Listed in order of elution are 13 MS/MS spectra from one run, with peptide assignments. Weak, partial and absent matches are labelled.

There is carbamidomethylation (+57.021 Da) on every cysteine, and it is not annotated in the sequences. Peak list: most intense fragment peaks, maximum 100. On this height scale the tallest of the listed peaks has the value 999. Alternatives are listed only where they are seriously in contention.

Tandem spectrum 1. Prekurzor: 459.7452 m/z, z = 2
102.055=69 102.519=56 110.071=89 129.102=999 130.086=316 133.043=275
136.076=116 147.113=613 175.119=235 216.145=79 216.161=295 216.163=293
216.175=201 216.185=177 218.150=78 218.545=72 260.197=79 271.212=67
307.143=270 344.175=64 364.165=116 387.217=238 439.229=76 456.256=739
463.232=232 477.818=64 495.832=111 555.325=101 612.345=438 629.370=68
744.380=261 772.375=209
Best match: RLADVGCK
Reliability: 80%
Competing matches: none
Explained peaks:
y1 147.113
y2 307.143
y3 364.165
y4 463.232
b4 456.256
b5 555.325
b6 612.345
b7 772.375
y1-H2O 129.102
y1-NH3 130.086
b4-NH3 439.229
a7 744.380
C(cam) immonium 133.043

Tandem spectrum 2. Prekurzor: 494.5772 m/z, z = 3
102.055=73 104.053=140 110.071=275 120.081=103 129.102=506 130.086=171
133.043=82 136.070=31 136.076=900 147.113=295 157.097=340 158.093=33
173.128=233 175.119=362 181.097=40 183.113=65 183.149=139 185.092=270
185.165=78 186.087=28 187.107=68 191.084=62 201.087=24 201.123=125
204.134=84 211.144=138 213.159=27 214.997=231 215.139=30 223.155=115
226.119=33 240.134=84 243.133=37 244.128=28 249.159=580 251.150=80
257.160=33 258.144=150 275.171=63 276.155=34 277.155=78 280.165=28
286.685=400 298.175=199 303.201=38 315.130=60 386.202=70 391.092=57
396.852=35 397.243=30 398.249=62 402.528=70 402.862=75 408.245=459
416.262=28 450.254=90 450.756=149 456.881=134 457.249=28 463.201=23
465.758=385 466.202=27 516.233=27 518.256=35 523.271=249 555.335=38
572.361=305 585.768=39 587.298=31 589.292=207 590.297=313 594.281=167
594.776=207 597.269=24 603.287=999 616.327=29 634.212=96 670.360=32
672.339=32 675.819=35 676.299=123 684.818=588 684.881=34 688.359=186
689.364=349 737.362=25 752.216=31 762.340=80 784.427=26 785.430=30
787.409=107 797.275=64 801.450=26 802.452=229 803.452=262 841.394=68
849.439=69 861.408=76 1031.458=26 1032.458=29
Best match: LYCDDKDGAIRR
Reliability: 98%
Competing matches: none
Precursor error: +0.3 ppm
Backbone bonds with an ion: 7 of 11
Explained peaks:
y1 175.119
y5 572.361
y5++ 286.685
y7++ 408.245
y8++ 465.758
y9++ 523.271
y10++ 603.287
y10+++ 402.528
y11++ 684.818
y11+++ 456.881
b2 277.155
y1-NH3 158.093
y5-NH3 555.335
y6-NH3 670.360
y8-NH3++ 457.249
y10-H2O++ 594.281
y10-NH3++ 594.776
y11-H2O++ 675.819
y11-NH3++ 676.299
a2 249.159
int DK 244.128
int CDD 391.092
int GAIR 398.249
C(cam) immonium 133.043
Y immonium 136.076
y10+++ M+1 402.862

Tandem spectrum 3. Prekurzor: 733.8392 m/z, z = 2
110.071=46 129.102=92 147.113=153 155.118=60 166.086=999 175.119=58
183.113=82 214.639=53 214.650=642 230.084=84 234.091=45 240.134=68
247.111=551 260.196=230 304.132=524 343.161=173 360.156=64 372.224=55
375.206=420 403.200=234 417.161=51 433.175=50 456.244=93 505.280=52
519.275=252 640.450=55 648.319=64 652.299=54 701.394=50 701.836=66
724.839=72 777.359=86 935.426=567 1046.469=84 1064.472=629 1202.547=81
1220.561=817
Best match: not identified

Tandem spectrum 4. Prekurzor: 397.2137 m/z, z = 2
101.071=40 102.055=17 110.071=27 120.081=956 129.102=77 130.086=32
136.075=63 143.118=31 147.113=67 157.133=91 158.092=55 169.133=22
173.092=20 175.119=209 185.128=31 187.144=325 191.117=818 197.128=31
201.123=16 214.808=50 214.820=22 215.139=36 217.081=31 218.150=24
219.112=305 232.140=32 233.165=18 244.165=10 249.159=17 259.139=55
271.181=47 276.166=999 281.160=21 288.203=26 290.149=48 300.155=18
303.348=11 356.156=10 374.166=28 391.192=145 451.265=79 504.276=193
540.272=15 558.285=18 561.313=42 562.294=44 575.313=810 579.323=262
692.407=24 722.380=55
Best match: AFAIDTR
Reliability: 95%
Competing matches: none
Precursor error: -0.2 ppm
Backbone bonds with an ion: 6 of 6
Explained peaks:
y1 175.119
y2 276.166
y3 391.192
y4 504.276
y5 575.313
y6 722.380
b2 219.112
b3 290.149
y1-NH3 158.092
y2-NH3 259.139
y3-NH3 374.166
y5-NH3 558.285
a2 191.117
int AI-CO 157.133
int AI 185.128
int DT 217.081
int AID 300.155
F immonium 120.081

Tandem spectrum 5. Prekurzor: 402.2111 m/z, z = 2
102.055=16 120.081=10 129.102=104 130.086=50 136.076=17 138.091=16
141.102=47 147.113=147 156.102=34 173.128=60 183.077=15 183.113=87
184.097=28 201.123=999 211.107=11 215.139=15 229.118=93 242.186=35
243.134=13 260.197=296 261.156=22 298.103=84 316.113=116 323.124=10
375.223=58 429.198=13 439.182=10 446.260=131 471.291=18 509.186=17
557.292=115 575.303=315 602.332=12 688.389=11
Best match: DLEADLK
Reliability: 95%
Competing matches: none
Precursor error: +0.5 ppm
Backbone bonds with an ion: 6 of 6
Explained peaks:
y1 147.113
y2 260.197
y3 375.223
y4 446.260
y5 575.303
y6 688.389
b2 229.118
b4 429.198
y1-H2O 129.102
y1-NH3 130.086
y2-H2O 242.186
y5-H2O 557.292
b2-H2O 211.107
a2 201.123
int LE-CO 215.139
int LE 243.134
int EAD-H2O 298.103
int EAD 316.113
E immonium 102.055

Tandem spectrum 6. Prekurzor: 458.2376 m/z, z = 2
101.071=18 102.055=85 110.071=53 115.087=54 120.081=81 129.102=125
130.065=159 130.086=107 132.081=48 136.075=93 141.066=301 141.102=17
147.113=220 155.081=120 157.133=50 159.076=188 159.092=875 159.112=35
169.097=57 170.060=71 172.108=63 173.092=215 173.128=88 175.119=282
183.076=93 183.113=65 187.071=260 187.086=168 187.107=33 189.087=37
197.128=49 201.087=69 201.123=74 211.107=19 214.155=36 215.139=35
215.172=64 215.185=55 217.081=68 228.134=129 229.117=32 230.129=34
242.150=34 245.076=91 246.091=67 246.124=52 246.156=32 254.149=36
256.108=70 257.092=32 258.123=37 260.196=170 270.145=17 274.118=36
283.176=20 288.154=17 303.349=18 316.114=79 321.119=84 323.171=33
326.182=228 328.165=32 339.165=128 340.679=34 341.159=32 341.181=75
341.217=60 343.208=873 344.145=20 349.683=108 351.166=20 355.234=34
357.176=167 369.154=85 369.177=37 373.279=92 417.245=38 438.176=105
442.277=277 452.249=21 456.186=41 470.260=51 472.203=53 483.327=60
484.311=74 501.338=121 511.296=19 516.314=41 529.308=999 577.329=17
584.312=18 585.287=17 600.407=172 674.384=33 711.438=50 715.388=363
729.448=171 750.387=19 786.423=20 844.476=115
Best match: EAWSVPAR
Reliability: 99%
Competing matches: none
Precursor error: -0.4 ppm
Backbone bonds with an ion: 7 of 7
Explained peaks:
y1 175.119
y2 246.156
y3 343.208
y4 442.277
y5 529.308
y6 715.388
y7 786.423
b2 201.087
y3-NH3 326.182
y5-H2O 511.296
y6-NH3++ 349.683
b2-H2O 183.076
b3-H2O 369.154
b4-H2O 456.186
a1 102.055
a2 173.092
int PA-CO 141.102
int SV-CO 159.112
int PA 169.097
int SV 187.107
int VP 197.128
int AW-CO 230.129
int WS-CO 246.124
int WS-H2O 256.108
int AW 258.123
int WS 274.118
W immonium 159.092

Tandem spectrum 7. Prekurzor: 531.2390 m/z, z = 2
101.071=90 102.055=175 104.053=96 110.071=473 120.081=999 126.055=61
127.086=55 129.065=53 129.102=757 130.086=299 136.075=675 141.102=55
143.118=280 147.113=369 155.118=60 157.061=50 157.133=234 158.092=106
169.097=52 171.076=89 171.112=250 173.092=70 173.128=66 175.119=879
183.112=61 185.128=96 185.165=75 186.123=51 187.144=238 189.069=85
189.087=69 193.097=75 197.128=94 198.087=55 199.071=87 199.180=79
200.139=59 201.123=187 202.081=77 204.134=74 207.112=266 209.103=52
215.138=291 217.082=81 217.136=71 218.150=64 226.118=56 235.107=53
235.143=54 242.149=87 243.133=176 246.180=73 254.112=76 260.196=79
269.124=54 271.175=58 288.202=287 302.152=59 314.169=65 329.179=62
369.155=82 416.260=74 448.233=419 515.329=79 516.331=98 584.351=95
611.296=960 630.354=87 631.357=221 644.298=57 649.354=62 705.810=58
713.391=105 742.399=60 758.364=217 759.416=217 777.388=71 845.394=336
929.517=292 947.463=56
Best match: ESSFYCIR
Reliability: 95%
Competing matches: none
Precursor error: -1.3 ppm
Backbone bonds with an ion: 6 of 7
Explained peaks:
y1 175.119
y2 288.202
y3 448.233
y4 611.296
y5 758.364
y6 845.394
b2 217.082
y1-NH3 158.092
y2-NH3 271.175
b2-H2O 199.071
a1 102.055
a2 189.087
F immonium 120.081
Y immonium 136.075

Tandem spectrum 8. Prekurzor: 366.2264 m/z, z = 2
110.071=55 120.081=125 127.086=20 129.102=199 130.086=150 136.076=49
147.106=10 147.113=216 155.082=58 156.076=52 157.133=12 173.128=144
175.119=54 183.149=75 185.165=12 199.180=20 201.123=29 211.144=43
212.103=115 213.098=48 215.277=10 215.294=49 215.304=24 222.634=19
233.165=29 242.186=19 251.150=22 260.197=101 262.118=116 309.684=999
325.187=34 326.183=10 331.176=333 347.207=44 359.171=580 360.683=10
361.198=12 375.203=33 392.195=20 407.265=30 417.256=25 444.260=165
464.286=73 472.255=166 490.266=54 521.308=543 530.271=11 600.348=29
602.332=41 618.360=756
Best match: IPGGFIK
Reliability: 95%
Competing matches: none
Precursor error: +0.7 ppm
Backbone bonds with an ion: 6 of 6
Explained peaks:
y1 147.113
y2 260.197
y3 407.265
y4 464.286
y5 521.308
y6 618.360
y6++ 309.684
b2 211.144
b4 325.187
b5 472.255
y1-H2O 129.102
y1-NH3 130.086
y2-H2O 242.186
a2 183.149
a5 444.260
int PG-CO 127.086
int PG 155.082
int PGG 212.103
int GGF 262.118
int PGGF 359.171
int GGFI 375.203
F immonium 120.081

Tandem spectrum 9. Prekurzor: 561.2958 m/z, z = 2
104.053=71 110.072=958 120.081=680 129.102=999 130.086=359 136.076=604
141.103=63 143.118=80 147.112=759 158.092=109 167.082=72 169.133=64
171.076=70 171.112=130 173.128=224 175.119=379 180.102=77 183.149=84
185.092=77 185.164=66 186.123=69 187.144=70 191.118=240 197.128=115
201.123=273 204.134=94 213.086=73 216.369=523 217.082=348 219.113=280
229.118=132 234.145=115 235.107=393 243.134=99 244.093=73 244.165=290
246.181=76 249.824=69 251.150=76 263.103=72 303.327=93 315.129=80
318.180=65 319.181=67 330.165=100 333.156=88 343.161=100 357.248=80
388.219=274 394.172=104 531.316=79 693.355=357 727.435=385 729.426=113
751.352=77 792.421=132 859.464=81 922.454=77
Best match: no peptide assigned

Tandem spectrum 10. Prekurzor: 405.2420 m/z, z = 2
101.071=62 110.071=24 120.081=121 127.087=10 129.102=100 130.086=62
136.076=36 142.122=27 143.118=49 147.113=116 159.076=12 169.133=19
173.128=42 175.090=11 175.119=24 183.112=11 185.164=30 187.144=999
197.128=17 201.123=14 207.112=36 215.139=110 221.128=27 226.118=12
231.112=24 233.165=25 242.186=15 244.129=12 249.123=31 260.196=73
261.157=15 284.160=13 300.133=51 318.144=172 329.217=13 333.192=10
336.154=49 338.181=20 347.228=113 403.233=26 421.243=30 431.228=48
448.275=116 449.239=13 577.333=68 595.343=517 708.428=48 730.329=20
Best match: TIFSTLK
Reliability: 90%
Competing matches: none
Precursor error: -0.0 ppm
Backbone bonds with an ion: 6 of 6
Explained peaks:
y1 147.113
y2 260.196
y4 448.275
y5 595.343
y6 708.428
b2 215.139
b4 449.239
y1-H2O 129.102
y1-NH3 130.086
y2-H2O 242.186
y5-H2O 577.333
b2-H2O 197.128
b4-H2O 431.228
a2 187.144
a4 421.243
int IF-CO 233.165
int IF 261.157
int FST-H2O 318.144
int FST 336.154
F immonium 120.081

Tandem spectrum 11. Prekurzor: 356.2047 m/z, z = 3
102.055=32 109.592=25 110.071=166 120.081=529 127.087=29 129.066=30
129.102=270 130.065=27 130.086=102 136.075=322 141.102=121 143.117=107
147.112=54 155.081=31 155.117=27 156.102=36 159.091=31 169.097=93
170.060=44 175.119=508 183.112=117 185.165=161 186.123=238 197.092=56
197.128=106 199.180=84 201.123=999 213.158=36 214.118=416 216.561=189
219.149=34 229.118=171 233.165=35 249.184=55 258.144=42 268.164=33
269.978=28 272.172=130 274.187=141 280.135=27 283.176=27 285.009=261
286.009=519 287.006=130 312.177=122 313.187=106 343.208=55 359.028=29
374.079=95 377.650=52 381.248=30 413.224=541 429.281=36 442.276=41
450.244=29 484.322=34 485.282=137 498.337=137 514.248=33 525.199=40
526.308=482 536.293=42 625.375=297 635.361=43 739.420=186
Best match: DLVNVITHR
Reliability: 98%
Competing matches: none
Precursor error: -0.8 ppm
Backbone bonds with an ion: 7 of 8
Explained peaks:
y1 175.119
y2 312.177
y3 413.224
y4 526.308
y5 625.375
y6 739.420
b2 229.118
a2 201.123
int VNV 313.187
H immonium 110.071

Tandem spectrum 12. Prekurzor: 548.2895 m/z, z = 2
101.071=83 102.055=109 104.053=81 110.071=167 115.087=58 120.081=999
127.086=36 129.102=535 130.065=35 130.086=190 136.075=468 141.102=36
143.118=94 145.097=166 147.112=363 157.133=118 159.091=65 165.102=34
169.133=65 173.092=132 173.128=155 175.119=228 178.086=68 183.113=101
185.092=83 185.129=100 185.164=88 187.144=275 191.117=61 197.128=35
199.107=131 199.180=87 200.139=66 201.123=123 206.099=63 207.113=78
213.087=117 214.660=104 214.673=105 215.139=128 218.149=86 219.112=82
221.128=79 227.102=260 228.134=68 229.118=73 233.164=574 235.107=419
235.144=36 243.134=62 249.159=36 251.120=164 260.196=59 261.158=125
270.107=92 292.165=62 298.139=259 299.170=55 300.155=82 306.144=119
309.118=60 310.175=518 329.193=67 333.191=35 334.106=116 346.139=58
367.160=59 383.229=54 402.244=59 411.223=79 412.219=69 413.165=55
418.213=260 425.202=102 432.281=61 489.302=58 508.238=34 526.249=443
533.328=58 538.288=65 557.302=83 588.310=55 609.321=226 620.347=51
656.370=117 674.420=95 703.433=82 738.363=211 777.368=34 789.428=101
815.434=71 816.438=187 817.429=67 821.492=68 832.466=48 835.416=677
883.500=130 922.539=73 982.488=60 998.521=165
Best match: IFPEALDYK
Reliability: 99%
Competing matches: none
Precursor error: -0.3 ppm
Backbone bonds with an ion: 8 of 8
Explained peaks:
y1 147.112
y2 310.175
y3 425.202
y4 538.288
y5 609.321
y6 738.363
y7 835.416
y7++ 418.213
y8 982.488
b2 261.158
y1-H2O 129.102
y1-NH3 130.086
y2-H2O 292.165
a2 233.164
int PEA 298.139
int ALD 300.155
int PEAL 411.223
int PEALD 526.249
E immonium 102.055
F immonium 120.081
Y immonium 136.075

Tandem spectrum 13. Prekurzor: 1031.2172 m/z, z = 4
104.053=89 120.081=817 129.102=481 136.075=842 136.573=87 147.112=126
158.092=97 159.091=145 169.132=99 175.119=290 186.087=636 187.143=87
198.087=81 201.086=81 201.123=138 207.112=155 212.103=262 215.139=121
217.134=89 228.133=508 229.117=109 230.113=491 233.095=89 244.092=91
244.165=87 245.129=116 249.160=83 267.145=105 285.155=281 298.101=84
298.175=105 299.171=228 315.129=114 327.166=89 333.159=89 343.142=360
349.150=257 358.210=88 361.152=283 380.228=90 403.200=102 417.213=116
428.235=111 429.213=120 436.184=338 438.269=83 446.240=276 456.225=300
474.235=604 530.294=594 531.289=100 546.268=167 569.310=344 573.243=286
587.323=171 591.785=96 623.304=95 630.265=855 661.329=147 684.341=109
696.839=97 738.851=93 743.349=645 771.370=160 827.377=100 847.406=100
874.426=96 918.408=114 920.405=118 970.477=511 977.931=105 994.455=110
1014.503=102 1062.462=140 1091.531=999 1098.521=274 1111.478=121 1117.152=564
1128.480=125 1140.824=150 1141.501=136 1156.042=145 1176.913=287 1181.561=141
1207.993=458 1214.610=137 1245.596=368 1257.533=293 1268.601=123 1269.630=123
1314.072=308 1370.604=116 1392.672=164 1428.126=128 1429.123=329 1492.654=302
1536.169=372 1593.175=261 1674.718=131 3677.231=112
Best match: not identified

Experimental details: Sample conditions: organism: microbial mat metagenome (Epsilon- and Gammaproteobacteria); material: filamentous microbial biofilm; setting: shallow-water marine gas vent, about 3 m depth; extract: total protein, Laemmli buffer and urea, in-gel trypsin digest; method: label-free nanoLC-MS/MS, C18, Q Exactive HF, data-dependent acquisition. Protein digestion was performed with trypsin.